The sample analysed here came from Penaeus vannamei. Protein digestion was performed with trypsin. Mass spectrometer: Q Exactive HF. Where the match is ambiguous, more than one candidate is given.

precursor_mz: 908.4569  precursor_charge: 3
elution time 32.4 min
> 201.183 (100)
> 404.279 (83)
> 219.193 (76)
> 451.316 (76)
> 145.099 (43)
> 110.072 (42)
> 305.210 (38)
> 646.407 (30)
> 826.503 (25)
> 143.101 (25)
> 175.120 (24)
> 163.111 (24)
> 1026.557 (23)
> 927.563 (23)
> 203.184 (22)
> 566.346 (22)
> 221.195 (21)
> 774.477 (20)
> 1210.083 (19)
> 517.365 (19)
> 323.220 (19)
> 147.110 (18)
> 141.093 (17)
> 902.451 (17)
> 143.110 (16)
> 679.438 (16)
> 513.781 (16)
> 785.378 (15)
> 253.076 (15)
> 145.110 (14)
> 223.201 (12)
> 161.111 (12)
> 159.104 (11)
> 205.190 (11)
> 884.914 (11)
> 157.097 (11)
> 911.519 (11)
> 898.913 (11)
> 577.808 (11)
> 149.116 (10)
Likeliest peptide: [+304.2054]-VLEQHDQAGGC[+57.0215]C[+57.0215]HTFIDK[+304.2054], probability 99%
PTMs: an iTRAQ 8-plex tag on the N-terminus, carbamidomethylation on C11, carbamidomethylation on C12 and an iTRAQ 8-plex tag on K18; Formula: C102[13C]14H183N33[15N]2O36S2; Precursor mass error: +2.6 ppm; Explained intensity: 45%; Bonds covered: 12 of 17; Taxon: Penaeus vannamei; Neutral mass: 2722.349 Da; Termini: one end was not made by the enzyme; Order not fixed by the main ion series: A8-H13
Identified fragments:
> 201.183 (100) unknown
> 404.279 (83) b1
> 219.193 (76) unknown
> 451.316 (76) y1
> 145.099 (43) unknown
> 110.072 (42) immonium H
> 305.210 (38) unknown
> 646.407 (30) b3
> 826.503 (25) y4
> 143.101 (25) unknown
> 175.120 (24) unknown
> 163.111 (24) unknown
> 1026.557 (23) b6
> 927.563 (23) y5
> 203.184 (22) unknown
> 566.346 (22) y2
> 221.195 (21) unknown
> 774.477 (20) b4
> 1210.083 (19) unknown
> 517.365 (19) b2
> 323.220 (19) unknown
> 147.110 (18) unknown
> 141.093 (17) unknown
> 902.451 (17) prec-H2O+++
> 143.110 (16) unknown
> 679.438 (16) y3
> 513.781 (16) b6++
> 785.378 (15) y11++
> 253.076 (15) unknown
> 145.110 (14) unknown
> 223.201 (12) unknown
> 161.111 (12) unknown
> 159.104 (11) unknown
> 205.190 (11) unknown
> 884.914 (11) unknown
> 157.097 (11) unknown
> 911.519 (11) b5
> 898.913 (11) b13++
> 577.808 (11) b7++
> 149.116 (10) unknown